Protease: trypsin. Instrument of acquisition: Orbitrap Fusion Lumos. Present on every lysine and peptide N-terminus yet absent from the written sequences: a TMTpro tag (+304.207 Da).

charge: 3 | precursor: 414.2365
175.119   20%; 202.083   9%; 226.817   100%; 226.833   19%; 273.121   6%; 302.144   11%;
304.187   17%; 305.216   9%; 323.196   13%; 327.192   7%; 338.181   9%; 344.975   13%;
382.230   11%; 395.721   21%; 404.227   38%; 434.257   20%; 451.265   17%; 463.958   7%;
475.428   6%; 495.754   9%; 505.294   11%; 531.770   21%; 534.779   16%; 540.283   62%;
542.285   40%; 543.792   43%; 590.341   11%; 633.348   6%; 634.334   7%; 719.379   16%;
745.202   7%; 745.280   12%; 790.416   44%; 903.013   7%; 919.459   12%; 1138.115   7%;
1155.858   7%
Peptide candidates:
#1 EAERLYR (confidence 50%)
#2 EAERIYR (confidence 50%)
The sequence fits with Ile and with Leu.
Observed mass: 1239.688 Da
Peak assignments under the best match: 175.119 is y1; 304.187 is y4^2; 305.216 is tag ion; 338.181 is y2; 395.721 is b4^2; 404.227 is y6^2; 434.257 is b1; 451.265 is y3; 505.294 is b2; 590.341 is y4-NH3; 634.334 is b3; 719.379 is y5-NH3; 790.416 is y6-NH3